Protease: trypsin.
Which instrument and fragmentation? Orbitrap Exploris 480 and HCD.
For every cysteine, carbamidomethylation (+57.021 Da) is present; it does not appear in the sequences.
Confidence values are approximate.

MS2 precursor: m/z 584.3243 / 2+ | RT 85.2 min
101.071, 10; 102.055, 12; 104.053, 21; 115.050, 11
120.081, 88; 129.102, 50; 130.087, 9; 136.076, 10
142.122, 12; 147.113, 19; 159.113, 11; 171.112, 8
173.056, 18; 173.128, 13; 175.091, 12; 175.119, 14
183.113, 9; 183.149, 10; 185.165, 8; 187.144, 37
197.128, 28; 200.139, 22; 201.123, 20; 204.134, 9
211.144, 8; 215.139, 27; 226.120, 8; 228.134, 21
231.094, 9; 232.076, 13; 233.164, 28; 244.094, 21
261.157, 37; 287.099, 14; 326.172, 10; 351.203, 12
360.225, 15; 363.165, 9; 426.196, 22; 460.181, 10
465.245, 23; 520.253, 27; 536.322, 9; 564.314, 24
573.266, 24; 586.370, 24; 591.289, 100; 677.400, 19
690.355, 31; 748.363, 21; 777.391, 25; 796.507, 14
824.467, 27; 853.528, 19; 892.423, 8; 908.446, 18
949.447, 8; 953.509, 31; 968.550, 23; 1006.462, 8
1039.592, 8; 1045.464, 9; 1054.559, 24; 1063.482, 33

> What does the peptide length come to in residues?
It contains 10 residues.

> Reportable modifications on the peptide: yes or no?
The answer is no.

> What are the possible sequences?
  ITEFLVNFGK (0.99)

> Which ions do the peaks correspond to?
147.113  y1
204.134  y2
351.203  y3
465.245  y4
564.314  y5
677.400  y6
824.467  y7
953.509  y8
1054.559  y9
215.139  b2
129.102  y1-18
130.087  y1-17
197.128  b2-18
326.172  b3-18
187.144  a2
102.055  E immonium
120.081  F immonium

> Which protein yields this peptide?
Cytosol non-specific dipeptidase (pepD_2, A0A6N2WAA4, Bacteroides intestinalis), residues 32 to 41; the same sequence is also encoded elsewhere (other genes: 4).

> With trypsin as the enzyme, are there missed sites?
No, none.

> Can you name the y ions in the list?
y1, y2, y3, y4, y5, y6, y7, y8 and y9.